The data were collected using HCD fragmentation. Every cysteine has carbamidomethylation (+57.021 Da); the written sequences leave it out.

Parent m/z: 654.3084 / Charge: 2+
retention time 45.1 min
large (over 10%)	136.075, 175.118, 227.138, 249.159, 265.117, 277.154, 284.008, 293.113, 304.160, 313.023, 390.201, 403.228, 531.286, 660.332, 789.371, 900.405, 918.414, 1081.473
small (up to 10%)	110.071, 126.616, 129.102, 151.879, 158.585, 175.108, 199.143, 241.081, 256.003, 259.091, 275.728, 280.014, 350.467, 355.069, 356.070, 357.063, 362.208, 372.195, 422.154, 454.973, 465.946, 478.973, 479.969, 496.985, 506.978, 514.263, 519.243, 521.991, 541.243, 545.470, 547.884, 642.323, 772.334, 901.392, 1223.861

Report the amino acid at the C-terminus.
R (arginine).

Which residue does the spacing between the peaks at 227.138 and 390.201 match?
Observed difference: 163.063. Matching residue: tyrosine (Y). Residue mass: 163.063.

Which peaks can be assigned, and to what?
{"175.118": "y1 +R", "304.160": "y2 +E", "403.228": "y3 +V", "531.286": "y4 +Q", "660.332": "y5 +E", "789.371": "y6 +E", "918.414": "y7 +E", "1081.473": "y8 +Y", "541.243": "y8²⁺", "227.138": "b2 +[Acetyl]-AL", "390.201": "b3 +Y", "519.243": "b4 +E", "514.263": "y4-NH3", "642.323": "y5-H2O", "900.405": "y7-H2O", "901.392": "y7-NH3", "199.143": "a2", "362.208": "a3", "241.081": "int. EE-H2O", "249.159": "int. LY-CO", "259.091": "int. EE", "265.117": "int. YE-CO", "277.154": "int. LY", "293.113": "int. YE", "422.154": "int. YEE", "136.075": "immonium Y"}

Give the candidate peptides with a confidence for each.
[Acetyl]-ALYEEEQVER
Match confidence: high
Also possible: none

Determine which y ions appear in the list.
y1, y2, y3, y4, y5, y6, y7 and y8.

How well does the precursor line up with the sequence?
Referenced to the computed m/z of 654.3093, the error is -1.4 ppm.

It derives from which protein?
Rabphilin-3A (RPH3A, Q9Y2J0), residues 535 to 544.